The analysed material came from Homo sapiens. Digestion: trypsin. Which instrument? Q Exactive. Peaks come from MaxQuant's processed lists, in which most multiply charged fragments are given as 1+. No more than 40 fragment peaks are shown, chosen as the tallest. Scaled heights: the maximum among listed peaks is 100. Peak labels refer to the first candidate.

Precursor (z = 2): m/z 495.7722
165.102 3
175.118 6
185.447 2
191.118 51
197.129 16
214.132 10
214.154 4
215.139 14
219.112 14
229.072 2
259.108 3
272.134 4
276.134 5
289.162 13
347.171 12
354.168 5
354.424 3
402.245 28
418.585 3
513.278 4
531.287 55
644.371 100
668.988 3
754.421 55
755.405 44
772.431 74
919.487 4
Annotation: y5 at 644.371, y6 at 772.431, y4 at 531.287, y6-H2O at 754.421, a2 at 191.118, y6-NH3 at 755.405, y3 at 402.245, b2 at 219.112, y2 at 289.162, b3 at 347.171, y1 at 175.118, int FQ at 276.134, y2-NH3 at 272.134, y4-H2O at 513.278
Best hit: AFQLELNR, firm, 99%
Elemental formula: C44H71N13O13
Precursor mass error: +0.4 ppm
Matched intensity: 87%
Bond coverage: 6 of 7
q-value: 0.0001
Precursor neutral mass: 989.530 Da
Stretches of unproven order: A1-F2